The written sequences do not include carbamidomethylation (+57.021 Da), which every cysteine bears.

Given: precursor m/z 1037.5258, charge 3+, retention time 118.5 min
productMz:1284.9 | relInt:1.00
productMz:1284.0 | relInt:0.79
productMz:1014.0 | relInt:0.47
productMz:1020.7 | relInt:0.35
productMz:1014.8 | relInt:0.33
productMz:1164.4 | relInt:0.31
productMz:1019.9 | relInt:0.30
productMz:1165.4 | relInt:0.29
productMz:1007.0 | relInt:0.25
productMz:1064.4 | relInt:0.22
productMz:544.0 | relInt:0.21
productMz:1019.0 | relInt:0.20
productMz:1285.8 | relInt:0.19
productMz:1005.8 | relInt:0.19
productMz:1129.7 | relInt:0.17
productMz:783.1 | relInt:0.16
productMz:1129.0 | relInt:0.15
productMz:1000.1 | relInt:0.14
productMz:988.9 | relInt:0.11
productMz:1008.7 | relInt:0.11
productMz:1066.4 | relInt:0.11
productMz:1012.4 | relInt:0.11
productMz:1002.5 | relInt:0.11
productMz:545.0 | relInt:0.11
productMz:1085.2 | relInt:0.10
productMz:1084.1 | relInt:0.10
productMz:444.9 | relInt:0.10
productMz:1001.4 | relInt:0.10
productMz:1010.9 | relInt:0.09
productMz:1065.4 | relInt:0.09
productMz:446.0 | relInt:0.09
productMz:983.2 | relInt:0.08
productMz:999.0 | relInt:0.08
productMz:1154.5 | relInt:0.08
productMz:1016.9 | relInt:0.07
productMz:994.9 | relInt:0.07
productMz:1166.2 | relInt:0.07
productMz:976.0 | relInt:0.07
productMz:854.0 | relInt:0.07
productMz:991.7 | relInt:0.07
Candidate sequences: {"[+42.0106]-SGEEVPAAAETPAPLGEAM[+15.9949]DLMTALQLVLK": 0.80, "[+42.0106]-SGEEVPAAAETPAPLGEAMDLM[+15.9949]TALQLVLK": 0.10}
The doubt is over which residue is modified.
Peak assignments for the leading candidate: 1129.7: y10+, 1014.0: y19++, 1064.4: y20++, 1129.0: y21++, 1284.0: y25++, 444.9: b4+, 544.0: b5+, 783.1: b8+, 854.0: b9+, 983.2: b10+, 1084.1: b11+, 991.7: b20++, 1066.4: b11-H2O+, 1164.4: y22++ or b23++

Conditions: The digest was prepared with trypsin. The technique used to fragment the peptides was CID. Fragments were measured at unit resolution, so match them within 0.5 m/z.